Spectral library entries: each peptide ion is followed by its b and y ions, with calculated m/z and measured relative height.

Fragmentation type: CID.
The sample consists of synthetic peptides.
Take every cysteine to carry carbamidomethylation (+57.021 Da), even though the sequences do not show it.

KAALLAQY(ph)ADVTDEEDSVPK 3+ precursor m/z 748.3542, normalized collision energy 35
244.1656 200 y2
343.2340 40 y3
384.2605 20 b4
430.2660 40 y4
459.7062 30 y8(2+)
470.2386 50 b8(2+)
497.3446 60 b5
505.7572 50 b9(2+)
510.2300 80 y9(2+)
545.2930 50 y5
559.7642 40 y10(2+)
563.2706 100 b10(2+)
568.3817 40 b6
612.8049 170 b11(2+)
617.2777 70 y11(2+)
663.3287 210 b12(2+)
674.3356 140 y6
696.4403 70 b7
720.8422 240 b13(2+)
774.3111 10 y13(2+)
785.3635 70 b14(2+)
803.3781 100 y7
838.3404 10 y14(2+)
849.8848 90 b15(2+)
873.8589 40 y15(2+)
907.3982 80 b16(2+)
918.4051 160 y8
930.4009 20 y16(2+)
939.4700 40 b8
950.9142 140 b17(2+)
986.9430 140 y17(2+)
1000.4484 999 b18(2+)
1010.5071 40 b9
1019.4528 230 y9
1022.4615 40 y18(2+)
1048.9749 70 b19(2+)
1057.9801 10 y19(2+)
1118.5211 20 y10
1125.5341 80 b10
1224.6024 40 b11
1233.5481 30 y11

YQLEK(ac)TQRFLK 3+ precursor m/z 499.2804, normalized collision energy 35
292.1292 130 b2
405.2133 20 b3
481.7927 30 y7(2+)
546.3140 120 y8(2+)
602.8561 999 y9(2+)
666.8853 110 y10(2+)

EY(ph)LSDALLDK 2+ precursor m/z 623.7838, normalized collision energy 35
262.1397 430 y2
373.0795 60 b2
375.2238 999 y3
486.1636 40 b3
488.3079 629 y4
559.3450 350 y5
573.1956 20 b4
674.3719 360 y6
688.2225 30 b5
759.2597 20 b6
761.4039 569 y7
872.3438 40 b7
874.4880 340 y8
985.4278 30 b8
1100.4547 30 b9

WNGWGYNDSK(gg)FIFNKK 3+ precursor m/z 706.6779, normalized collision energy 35
275.2078 10 y2
301.1295 140 b2
325.2052 10 y5(2+)
358.1510 70 b3
389.2507 20 y3
398.7394 40 y6(2+)
519.8083 30 y7(2+)
536.3191 90 y4
544.2303 50 b4
563.3244 110 y8(2+)
601.2518 20 b5
620.8379 70 y9(2+)
649.4032 100 y5
661.7811 50 b10(2+)
677.8593 320 y10(2+)
759.3910 240 y11(2+)
764.3151 10 b6
787.9017 989 y12(2+)
791.8573 20 b12(2+)
796.4716 80 y6
865.3915 20 b13(2+)
878.3580 20 b7
880.9414 340 y13(2+)
909.4521 999 y14(2+)
922.4130 20 b14(2+)
966.4736 340 y15(2+)
986.4604 230 b15(2+)
993.3849 20 b8
1125.6415 20 y8

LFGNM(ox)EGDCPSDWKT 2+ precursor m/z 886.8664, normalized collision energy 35
248.1605 20 y2
261.1598 20 b2
318.1812 20 b3
432.2242 90 b4
434.2398 360 y3
549.2667 130 y4
579.2595 70 b5
597.7402 20 y10(2+)
636.2988 70 y5
671.2579 80 y11(2+)
708.3021 100 b6
728.2794 130 y12(2+)
733.3515 999 y6
756.7901 500 y13(2+)
765.3236 50 b7
827.3372 270 b14(2+)
830.3243 290 y14(2+)
893.3822 210 y7
1008.4091 140 y8
1040.3812 280 b9
1065.4305 450 y9
1137.4340 20 b10
1194.4731 280 y10
1224.4659 100 b11
1339.4929 749 b12
1341.5085 280 y11
1455.5515 40 y12
1512.5730 240 y13
1525.5723 340 b13

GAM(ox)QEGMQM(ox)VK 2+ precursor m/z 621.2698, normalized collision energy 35
246.1812 70 y2
276.1013 140 b3
393.2166 180 y3
404.1598 80 b4
483.7228 10 y8(2+)
521.2752 230 y4
533.2025 380 b5
557.2405 999 y9(2+)
590.2239 70 b6
592.7590 40 y10(2+)
652.3157 130 y5
709.3372 949 y6
721.2643 120 b7
838.3798 340 y7
849.3229 110 b8
966.4383 330 y8
996.3583 120 b9
1095.4268 370 b10

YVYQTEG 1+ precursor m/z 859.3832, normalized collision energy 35
263.1390 50 b2
306.1296 40 y3
426.2024 60 b3
434.1881 110 y4
554.2609 280 b4
597.2515 420 y5
655.3086 569 b5
784.3512 999 b6

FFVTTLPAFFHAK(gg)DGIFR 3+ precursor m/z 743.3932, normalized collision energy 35
295.1441 120 b2
394.2125 40 b3
492.2929 30 y4
495.2602 20 b4
596.3079 20 b5
676.3489 20 y10(2+)
709.3920 60 b6
711.8675 10 y11(2+)
760.3939 999 y12(2+)
816.9359 140 y13(2+)
917.9836 909 y15(2+)
920.4948 10 y7
1041.0520 10 y17(2+)